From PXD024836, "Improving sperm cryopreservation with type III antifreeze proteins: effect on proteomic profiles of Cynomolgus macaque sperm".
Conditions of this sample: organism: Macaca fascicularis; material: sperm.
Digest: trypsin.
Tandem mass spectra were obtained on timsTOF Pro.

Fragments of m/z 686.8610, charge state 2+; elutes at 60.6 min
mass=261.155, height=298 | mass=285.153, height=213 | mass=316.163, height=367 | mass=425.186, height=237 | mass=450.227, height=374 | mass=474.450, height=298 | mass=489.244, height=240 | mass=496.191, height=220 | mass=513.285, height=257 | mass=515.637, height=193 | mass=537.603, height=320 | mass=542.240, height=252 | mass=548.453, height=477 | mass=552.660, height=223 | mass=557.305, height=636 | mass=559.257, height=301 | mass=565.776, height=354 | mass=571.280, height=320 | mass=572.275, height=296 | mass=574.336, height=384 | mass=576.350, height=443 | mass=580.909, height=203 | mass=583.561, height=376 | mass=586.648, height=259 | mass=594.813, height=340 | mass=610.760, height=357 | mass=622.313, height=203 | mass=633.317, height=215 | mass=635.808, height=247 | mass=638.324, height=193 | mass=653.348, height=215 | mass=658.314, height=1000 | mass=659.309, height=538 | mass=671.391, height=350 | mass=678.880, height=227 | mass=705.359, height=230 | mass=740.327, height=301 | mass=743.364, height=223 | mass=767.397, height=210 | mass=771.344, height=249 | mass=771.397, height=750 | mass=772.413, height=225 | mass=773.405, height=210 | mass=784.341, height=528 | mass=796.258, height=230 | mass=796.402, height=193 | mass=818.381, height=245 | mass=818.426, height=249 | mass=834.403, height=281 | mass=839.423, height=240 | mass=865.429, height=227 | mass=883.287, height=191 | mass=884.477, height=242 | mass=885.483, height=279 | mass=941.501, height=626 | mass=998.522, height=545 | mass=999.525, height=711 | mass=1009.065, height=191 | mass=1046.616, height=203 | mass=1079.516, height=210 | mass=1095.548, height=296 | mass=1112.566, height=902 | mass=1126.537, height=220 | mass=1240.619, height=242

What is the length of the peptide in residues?
Peptide length = 12 residues.

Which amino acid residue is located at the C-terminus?
K (lysine).

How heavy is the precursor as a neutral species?
1371.707 Da, which is the difference m/z − 1.00728 multiplied by 2.

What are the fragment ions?
y5	658.314
y10	1112.566
y6	771.397
y8	941.501
y9	998.522
y4	571.280
b2	261.155
y10-NH3	1095.548
y7	884.477
b5	489.244

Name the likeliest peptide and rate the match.
IFNGGILSNYFK
How sure: 99%
Runners-up: nothing close

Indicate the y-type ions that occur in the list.
y4, y5, y6, y7, y8, y9 and y10.

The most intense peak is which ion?
The m/z 658.314 peak is y5, meaning the last 5 residues (SNYFK), charge 1+.

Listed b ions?
b2 and b5.

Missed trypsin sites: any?
No missed sites.